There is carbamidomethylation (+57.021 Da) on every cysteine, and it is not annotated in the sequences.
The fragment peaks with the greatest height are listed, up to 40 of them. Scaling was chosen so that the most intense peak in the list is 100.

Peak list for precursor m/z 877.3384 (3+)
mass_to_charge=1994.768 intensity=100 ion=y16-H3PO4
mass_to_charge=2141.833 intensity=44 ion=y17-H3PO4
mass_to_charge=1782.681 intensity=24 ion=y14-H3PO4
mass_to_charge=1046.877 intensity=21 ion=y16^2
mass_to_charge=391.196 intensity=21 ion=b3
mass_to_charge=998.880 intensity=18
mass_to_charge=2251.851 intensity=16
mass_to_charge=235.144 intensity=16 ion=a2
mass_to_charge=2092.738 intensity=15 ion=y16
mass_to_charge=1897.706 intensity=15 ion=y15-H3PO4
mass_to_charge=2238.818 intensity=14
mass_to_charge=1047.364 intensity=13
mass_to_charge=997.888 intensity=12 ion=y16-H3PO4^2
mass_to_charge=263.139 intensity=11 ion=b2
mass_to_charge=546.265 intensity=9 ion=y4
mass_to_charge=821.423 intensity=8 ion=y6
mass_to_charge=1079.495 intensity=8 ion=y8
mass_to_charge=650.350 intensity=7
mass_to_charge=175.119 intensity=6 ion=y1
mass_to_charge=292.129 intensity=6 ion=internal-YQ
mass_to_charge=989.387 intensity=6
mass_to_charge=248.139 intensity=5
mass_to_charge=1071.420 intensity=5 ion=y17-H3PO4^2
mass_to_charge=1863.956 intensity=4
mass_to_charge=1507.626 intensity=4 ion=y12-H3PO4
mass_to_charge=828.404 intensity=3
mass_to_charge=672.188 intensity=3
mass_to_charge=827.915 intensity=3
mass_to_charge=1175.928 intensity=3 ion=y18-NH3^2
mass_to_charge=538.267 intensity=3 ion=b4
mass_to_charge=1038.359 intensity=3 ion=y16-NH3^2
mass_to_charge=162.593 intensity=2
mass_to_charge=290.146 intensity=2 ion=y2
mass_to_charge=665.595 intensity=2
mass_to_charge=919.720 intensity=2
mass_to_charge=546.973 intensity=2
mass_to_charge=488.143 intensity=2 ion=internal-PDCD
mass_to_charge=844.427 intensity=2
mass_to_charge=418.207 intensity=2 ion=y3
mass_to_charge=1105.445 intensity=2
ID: VYQFPDCDS(ph)DEDEEFKQQDR
Probability correct: 0.99
PTMs: phosphorylation on S9 | Theoretical neutral mass: 2628.9952 Da | Precursor error: -0.7 ppm | Cleavages seen: 9 of 19 | Stretches of unproven order: V1-Y2, P5-D12, F15-K16

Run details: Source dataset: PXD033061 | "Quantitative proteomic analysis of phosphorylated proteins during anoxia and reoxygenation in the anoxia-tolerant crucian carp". In terms of species, the sample is from Carassius carassius. Sample details: material: brain; extract: phosphopeptides (TiO2 enrichment). The protease used was trypsin. Spectrometer: Q Exactive.